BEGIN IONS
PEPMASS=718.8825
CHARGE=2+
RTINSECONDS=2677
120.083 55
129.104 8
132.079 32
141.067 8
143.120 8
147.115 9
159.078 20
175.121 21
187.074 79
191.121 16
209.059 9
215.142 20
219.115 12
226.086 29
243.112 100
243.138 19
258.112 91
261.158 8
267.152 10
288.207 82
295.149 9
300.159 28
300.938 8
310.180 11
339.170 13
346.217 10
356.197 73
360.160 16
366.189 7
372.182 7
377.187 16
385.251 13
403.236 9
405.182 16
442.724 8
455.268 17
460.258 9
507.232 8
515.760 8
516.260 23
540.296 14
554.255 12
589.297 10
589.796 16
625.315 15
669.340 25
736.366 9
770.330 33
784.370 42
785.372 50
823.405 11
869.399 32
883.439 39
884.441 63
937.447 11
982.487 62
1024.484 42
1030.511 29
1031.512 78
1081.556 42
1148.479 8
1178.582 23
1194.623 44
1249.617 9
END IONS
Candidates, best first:
- NQLVLVSEDEYK (90%)
Modifications: none; Calculated mass: 1435.7195 Da; Precursor error: +21.5 ppm; Share of listed intensity explained: 26%; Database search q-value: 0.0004; Neutral mass: 1435.750 Da
Peak annotations: {"y1-H2O": 129.104, "y1": 147.115, "b2-NH3": 226.086, "b2": 243.112, "y2": 310.180, "b3-NH3": 339.170, "b3": 356.197, "b4": 455.268, "y4": 554.255, "y6": 770.330, "y7": 869.399, "y8": 982.487, "y9": 1081.556}
Looks chimeric with: GEAFFVDEHDLR (2+, m/z 717.85): y1 175.121, b2 187.074, b3 258.112, y2 288.207, y3 403.236, b4 405.182, y4 540.296, y5 669.340, y6 784.370, y7 883.439, y8 1030.511

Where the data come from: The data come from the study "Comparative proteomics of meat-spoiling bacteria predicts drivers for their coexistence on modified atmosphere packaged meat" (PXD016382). The sample: material: bacterial cells; medium: meat simulation medium; time: exponential growth phase. Digestion was done with trypsin. Instrument: Q Exactive HF-X; fragmentation: HCD.